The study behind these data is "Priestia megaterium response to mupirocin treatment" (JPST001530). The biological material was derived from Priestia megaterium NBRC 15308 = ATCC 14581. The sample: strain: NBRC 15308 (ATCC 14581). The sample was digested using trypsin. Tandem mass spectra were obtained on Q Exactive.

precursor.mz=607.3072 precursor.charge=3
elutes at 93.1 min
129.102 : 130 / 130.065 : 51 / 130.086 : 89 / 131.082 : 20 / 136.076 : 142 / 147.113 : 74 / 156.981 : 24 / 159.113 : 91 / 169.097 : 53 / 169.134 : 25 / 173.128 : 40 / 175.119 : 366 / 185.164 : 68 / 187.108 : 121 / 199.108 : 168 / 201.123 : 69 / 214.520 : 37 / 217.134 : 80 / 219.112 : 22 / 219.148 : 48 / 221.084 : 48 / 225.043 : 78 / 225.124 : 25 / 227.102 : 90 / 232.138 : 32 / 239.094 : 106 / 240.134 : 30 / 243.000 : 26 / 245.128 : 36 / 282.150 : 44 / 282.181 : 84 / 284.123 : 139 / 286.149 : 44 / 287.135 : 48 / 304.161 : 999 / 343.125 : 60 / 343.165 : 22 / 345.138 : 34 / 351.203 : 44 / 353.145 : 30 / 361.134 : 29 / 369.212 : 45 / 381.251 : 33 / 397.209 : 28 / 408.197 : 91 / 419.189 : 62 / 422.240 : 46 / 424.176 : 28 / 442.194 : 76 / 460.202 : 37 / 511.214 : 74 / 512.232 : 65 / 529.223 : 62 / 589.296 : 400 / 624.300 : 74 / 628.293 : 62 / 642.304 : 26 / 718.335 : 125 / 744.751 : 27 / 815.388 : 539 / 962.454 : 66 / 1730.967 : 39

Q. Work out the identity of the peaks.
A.
* 175.12 = y_1
* 304.16 = y_2
* 419.19 = y_3
* 589.30 = y_5
* 718.34 = y_6
* 815.39 = y_7
* 408.20 = y_7²⁺
* 962.45 = y_8
* 187.11 = b_2
* 460.20 = b_5
* 286.15 = y_2-H2O
* 287.14 = y_2-NH3
* 169.10 = b_2-H2O
* 240.13 = b_3-H2O
* 442.19 = b_5-H2O
* 628.29 = b_7-H2O
* 159.11 = a_2
* 173.13 = internal-SI-CO
* 199.11 = internal-PE-CO
* 201.12 = internal-SI
* 217.13 = internal-FP-CO
* 227.10 = internal-PE
* 245.13 = internal-FP
* 284.12 = internal-PEG
* 361.13 = internal-SASD
* 397.21 = internal-PEGL
* 512.23 = internal-PEGLD

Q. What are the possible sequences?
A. {"VSASDVSIVFPEGLDER": "99%"}